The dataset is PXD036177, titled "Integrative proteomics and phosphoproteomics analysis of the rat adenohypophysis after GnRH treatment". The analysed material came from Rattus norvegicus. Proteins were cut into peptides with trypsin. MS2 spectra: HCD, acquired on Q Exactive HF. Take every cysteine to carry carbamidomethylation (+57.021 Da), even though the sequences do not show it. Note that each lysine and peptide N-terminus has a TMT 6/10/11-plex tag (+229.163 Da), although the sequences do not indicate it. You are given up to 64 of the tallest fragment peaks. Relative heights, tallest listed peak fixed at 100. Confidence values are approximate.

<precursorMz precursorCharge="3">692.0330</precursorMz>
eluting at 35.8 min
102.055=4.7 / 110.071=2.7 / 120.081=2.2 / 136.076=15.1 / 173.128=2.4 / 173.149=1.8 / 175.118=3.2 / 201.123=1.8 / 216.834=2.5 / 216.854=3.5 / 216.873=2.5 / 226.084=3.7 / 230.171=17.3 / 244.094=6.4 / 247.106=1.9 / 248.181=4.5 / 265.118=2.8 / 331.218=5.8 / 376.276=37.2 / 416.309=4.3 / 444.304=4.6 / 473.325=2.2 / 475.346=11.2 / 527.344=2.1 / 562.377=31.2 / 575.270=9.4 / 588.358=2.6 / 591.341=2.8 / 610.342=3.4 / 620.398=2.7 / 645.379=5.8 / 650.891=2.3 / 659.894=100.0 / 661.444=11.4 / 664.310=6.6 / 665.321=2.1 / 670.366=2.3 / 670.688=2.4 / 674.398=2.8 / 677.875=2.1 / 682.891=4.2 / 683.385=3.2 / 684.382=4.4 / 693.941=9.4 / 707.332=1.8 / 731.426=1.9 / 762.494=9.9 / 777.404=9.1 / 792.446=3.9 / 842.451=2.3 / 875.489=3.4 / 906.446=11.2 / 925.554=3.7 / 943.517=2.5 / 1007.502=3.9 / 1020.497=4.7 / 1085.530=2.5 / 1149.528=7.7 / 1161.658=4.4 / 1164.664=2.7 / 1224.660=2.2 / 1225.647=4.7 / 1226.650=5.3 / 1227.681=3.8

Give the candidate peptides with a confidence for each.
M[Oxidation]EGTLENEYTVSVK, probability 99%

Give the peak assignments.
376.276	y1 +K
475.346	y2 +V
562.377	y3 +S
661.444	y4 +V
762.494	y5 +T
925.554	y6 +Y
664.310	b4
777.404	b5 +L
906.446	b6 +E
1020.497	b7 +N
1149.528	b8 +E
842.451	b6-CH4SO
1085.530	b8-CH4SO
102.055	imm E
136.076	imm Y
230.171	whole tag

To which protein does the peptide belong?
Phosphoinositide-3-kinase adaptor protein 1 (Pik3ap1, F1M784), residues 223 to 236.

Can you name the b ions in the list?
b4, b5, b6, b7 and b8.

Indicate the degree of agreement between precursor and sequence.
Against the calculated m/z of 692.0308, the error is +3.2 ppm.

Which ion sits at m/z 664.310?
Assignment for m/z 664.310: b4, i.e. the first 4 residues (MEGT), charge 1+.